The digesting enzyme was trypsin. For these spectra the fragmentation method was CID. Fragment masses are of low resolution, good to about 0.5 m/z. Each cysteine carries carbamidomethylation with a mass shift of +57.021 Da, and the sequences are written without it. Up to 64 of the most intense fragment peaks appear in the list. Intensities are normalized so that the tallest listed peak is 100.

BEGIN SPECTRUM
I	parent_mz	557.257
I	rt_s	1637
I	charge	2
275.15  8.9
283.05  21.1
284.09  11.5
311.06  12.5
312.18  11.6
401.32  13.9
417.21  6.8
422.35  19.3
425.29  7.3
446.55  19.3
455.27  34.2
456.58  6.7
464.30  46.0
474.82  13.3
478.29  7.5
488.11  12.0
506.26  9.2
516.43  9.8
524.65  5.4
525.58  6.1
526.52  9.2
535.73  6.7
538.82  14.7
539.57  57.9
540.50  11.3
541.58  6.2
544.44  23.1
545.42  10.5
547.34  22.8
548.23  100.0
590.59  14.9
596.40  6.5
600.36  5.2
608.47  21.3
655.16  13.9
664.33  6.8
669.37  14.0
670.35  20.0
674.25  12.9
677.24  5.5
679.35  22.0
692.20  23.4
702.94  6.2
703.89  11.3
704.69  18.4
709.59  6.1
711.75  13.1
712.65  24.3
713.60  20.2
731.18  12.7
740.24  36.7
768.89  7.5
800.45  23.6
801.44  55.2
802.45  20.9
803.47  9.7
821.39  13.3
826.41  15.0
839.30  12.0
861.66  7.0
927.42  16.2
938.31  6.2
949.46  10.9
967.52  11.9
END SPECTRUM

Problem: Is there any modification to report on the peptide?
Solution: Yes, it has oxidation on M4.

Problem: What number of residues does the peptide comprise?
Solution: Its length is 9 residues.

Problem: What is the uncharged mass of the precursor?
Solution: It is 1112.499 Da, since (m/z − 1.00728) × 2 gives that value.

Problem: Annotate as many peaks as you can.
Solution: 275.15 y2; 417.21 b4-18; 422.35 y3; 455.27 y7-18(2+); 464.30 y7(2+); 478.29 a5; 488.11 b5-18; 506.26 b5; 548.23 parent-18(2+); 608.47 y4; 664.33 a6; 674.25 b6-18; 679.35 y5; 692.20 b6; 821.39 b7-18; 826.41 y6; 839.30 b7; 927.42 y7; 949.46 b8-18; 967.52 b8

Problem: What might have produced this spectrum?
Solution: GETM[Oxidation]AWFQK (very high)

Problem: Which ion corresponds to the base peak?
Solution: m/z 548.23 = parent-18(2+); the whole peptide after loss of water.

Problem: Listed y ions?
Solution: y2, y3, y4, y5, y6 and y7.